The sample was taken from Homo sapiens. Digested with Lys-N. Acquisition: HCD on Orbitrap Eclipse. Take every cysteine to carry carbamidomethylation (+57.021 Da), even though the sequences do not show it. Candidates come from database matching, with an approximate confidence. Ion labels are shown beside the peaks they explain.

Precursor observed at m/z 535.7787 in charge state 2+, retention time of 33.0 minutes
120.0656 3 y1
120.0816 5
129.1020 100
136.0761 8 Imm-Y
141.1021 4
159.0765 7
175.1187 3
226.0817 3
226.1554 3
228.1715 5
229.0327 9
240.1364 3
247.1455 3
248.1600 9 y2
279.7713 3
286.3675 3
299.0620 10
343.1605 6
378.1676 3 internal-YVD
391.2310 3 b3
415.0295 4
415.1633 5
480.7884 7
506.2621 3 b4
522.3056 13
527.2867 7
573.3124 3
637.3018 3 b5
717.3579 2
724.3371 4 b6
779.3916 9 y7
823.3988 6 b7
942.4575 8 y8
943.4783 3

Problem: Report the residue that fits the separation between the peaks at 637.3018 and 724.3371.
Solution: Gap of 87.0353 observed, consistent with residue mass 87.0320 for serine (S).

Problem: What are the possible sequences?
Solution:
  KYVDMSVKT (firm, 99%)

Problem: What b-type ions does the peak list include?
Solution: b3, b4, b5, b6 and b7.

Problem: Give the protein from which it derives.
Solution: ATP synthase peripheral stalk subunit OSCP, mitochondrial (ATP5PO, P48047), residues 192 to 200.